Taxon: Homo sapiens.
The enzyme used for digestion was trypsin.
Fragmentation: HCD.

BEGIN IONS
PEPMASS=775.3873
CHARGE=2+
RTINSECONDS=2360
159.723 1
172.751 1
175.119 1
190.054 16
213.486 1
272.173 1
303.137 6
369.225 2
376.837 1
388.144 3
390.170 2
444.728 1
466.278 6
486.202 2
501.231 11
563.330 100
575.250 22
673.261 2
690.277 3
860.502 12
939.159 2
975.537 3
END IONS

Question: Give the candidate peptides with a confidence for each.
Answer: [+42.0106]-M[+15.9949]ISNADPSIPPPPR, 0.99

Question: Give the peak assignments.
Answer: 563.330: y5 | 575.250: b5 | 190.054: b1 | 860.502: y8 | 303.137: b2 | 466.278: y4 | 388.144: internal SNAD | 690.277: b6 | 486.202: b4-H2O | 369.225: y3 | 390.170: b3 | 175.119: y1 | 272.173: y2

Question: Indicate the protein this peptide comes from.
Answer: Epidermal growth factor receptor kinase substrate 8 (EPS8, Q12929), residues 201 to 214.

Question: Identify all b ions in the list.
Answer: b1, b2, b3, b5 and b6.